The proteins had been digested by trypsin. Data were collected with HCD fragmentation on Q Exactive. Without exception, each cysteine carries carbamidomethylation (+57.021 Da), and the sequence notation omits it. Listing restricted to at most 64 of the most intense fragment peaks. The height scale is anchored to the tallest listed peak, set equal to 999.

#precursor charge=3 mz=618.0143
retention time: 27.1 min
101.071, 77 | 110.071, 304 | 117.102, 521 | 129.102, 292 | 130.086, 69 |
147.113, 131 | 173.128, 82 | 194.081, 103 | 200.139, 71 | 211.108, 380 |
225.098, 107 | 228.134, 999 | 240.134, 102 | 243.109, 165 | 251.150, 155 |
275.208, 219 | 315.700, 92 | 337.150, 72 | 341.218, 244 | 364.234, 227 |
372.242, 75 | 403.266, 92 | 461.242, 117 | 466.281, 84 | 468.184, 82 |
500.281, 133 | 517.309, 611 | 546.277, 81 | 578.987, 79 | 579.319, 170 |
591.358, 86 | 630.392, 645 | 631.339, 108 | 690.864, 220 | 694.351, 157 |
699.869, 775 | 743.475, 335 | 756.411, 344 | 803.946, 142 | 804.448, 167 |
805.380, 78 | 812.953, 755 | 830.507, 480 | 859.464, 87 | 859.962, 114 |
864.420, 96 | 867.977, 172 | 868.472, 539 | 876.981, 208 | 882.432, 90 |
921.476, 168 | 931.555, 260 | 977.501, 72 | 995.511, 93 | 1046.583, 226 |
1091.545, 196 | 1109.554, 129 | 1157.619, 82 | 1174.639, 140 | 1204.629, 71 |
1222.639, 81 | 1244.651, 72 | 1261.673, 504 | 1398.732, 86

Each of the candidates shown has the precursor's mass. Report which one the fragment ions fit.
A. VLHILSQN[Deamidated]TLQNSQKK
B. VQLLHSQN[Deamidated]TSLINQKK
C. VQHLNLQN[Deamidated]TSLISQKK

Selected: B, VQLLHSQN[Deamidated]TSLINQKK. Matched b and y ions stand at 4 for A, 27 for B and 6 for C.

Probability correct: 99%
Fragment assignments:
101.071 → imm. Q
110.071 → imm. H
129.102 → y1-H2O
130.086 → y1-NH3
147.113 → y1
200.139 → a2
211.108 → b2-NH3
225.098 → int(HS)
228.134 → b2
243.109 → int(NQ)
251.150 → int(LH)
275.208 → y2
315.700 → y5++
341.218 → b3
364.234 → int(LLH)
372.242 → y6++
403.266 → y3
461.242 → b8++
466.281 → y8++
468.184 → int(HSQN[Deamidated])
500.281 → y4-NH3
517.309 → y4
546.277 → b10-H2O++
591.358 → b5
630.392 → y5
631.339 → y11++
690.864 → y12-H2O++
699.869 → y12++
743.475 → y6
756.411 → y13++
803.946 → y14-H2O++
804.448 → y14-H2O++ 13C
812.953 → y14++
830.507 → y7
867.977 → y15-H2O++
868.472 → y15-NH3++
876.981 → y15++
921.476 → b8
931.555 → y8
1046.583 → y9
1091.545 → b10-H2O
1109.554 → b10
1157.619 → y10-NH3
1174.639 → y10
1204.629 → b11-H2O
1222.639 → b11
1244.651 → y11-NH3
1261.673 → y11
1398.732 → y12